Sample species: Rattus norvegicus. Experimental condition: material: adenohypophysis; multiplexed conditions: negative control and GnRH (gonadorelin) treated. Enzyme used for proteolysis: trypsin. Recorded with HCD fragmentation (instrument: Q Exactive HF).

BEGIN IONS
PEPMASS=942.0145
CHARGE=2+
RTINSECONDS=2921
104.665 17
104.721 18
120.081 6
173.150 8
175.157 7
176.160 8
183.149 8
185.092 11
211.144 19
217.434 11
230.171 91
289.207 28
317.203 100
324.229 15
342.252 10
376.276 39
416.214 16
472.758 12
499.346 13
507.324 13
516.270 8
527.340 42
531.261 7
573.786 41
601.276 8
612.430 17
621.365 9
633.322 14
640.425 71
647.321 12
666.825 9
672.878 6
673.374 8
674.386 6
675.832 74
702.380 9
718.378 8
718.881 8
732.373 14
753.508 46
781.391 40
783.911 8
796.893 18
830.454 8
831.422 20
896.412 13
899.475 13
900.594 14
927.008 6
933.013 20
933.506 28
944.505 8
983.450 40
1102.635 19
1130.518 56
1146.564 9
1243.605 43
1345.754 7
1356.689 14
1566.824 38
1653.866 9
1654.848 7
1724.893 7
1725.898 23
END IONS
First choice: [TMT6plex]-SPLIIFSDC[Carbamidomethyl]NMK[TMT6plex]
Confidence: 99%
PTMs: a TMT 6/10/11-plex tag on the N-terminus, carbamidomethylation on C9 and a TMT 6/10/11-plex tag on K12
Formula: C78[13C]8H141N17[15N]2O23S2
Precursor mass error: +2.5 ppm
Explained intensity: 61%
Cleavages seen: 9 of 11
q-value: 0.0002
Protein's organism: Rattus norvegicus
Residues the ladder does not order: P2-L3, N10-M11
Interpreted peaks:
ion	m/z
imm F	120.08
internal PL-CO	183.15
internal PL	211.14
cleaved tag	230.17
a1	289.21
b1	317.20
internal PLI	324.23
y1	376.28
a3	499.35
b3	527.34
a4	612.43
y3	621.37
b4	640.43
b5	753.51
y4	781.39
y11 2+	783.91
y5	896.41
prec-H2O 2+	933.01
prec-NH3 2+	933.51
y6	983.45
b8	1102.64
y7	1130.52
y8	1243.61
y9	1356.69
y11	1566.82